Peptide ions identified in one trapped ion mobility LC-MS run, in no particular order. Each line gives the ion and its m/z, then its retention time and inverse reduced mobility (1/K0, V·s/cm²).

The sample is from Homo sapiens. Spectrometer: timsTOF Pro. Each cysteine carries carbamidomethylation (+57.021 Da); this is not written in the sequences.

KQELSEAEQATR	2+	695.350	19.9	0.943
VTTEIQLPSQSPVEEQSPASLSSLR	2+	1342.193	72.9	1.349
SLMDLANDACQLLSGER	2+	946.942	100.1	1.128
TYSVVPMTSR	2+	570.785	41.6	0.885
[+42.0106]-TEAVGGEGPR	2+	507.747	8.8	0.862
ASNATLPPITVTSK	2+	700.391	49.0	1.000
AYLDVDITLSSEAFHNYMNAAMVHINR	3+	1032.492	96.1	1.226
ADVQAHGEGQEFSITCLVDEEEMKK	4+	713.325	64.4	0.948
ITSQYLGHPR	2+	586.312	24.0	0.912
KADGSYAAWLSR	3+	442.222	44.2	0.765
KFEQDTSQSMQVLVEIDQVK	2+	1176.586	70.3	1.275
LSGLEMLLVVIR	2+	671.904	105.8	0.936
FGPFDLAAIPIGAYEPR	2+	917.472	101.7	1.124
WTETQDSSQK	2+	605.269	15.4	0.902
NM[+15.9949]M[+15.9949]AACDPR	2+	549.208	9.4	0.865
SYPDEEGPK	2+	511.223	20.6	0.824
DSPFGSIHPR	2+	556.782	37.4	0.910
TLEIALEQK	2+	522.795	46.6	0.879
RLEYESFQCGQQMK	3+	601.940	38.6	0.876
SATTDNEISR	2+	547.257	16.0	0.862
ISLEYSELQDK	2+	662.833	51.4	0.977
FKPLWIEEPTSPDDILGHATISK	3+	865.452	78.6	1.008
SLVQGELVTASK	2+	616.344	43.6	0.941
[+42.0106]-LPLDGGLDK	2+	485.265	50.1	0.829
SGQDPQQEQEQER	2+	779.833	14.0	0.961
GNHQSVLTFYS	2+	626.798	51.9	0.953
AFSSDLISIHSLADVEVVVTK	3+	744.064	89.6	0.904
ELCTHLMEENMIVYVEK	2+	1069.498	71.6	1.249
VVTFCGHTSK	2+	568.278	19.1	0.911